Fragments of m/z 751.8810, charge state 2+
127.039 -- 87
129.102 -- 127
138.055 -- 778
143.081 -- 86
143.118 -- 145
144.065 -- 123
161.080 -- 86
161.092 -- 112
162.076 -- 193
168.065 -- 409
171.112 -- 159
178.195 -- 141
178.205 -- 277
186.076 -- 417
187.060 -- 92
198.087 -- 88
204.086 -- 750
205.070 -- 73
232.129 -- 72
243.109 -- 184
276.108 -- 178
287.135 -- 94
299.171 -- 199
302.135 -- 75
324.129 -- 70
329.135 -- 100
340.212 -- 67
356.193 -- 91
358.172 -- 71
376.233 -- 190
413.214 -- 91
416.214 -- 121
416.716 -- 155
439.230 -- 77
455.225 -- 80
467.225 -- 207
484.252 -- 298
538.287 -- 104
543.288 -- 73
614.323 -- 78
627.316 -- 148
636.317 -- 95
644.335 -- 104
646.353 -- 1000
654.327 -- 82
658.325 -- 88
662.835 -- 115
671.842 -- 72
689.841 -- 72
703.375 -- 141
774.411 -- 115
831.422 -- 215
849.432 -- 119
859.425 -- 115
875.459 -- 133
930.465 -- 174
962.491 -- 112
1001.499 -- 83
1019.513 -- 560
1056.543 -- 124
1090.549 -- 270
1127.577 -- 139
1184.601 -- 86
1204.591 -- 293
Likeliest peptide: GLQNAGSTAKQAGSAAA
Est. probability: 0.99
Calculated monoisotopic mass: 1501.7485 Da | Precursor mass error: -0.7 ppm | Matched intensity: 38% | Bond coverage: 13 of 16 | Source protein: Uncharacterized protein (LOC112272658, A0A2K1IX92) | Stretches of unproven order: G1-L2, K10-Q11
Ion assignments: y2-H2O = 143.08, a2 = 143.12, y2 = 161.09, b2 = 171.11, y3 = 232.13, internal NAG = 243.11, internal AGSA = 287.14, b3 = 299.17, internal LQN = 356.19, y5-H2O = 358.17, b4 = 413.21, b5-NH3 = 467.23, b5 = 484.25, b14-H2O++ = 627.32, b14++ = 636.32, b15-H2O++ = 662.84, b15++ = 671.84, y8 = 703.38, y9 = 774.41, y10 = 875.46, y11 = 962.49, y12-H2O = 1001.50, y12 = 1019.51, b11 = 1056.54, y13 = 1090.55, b12 = 1127.58, b13 = 1184.60, y14 = 1204.59

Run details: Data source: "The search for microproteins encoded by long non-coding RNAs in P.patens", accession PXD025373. The sample comes from Physcomitrium patens. Endogenous peptide extraction as described previously; LC-MS/MS on a Q Exactive HF. Prep note: protease digestion skipped. How were the spectra acquired? On Q Exactive HF, using HCD.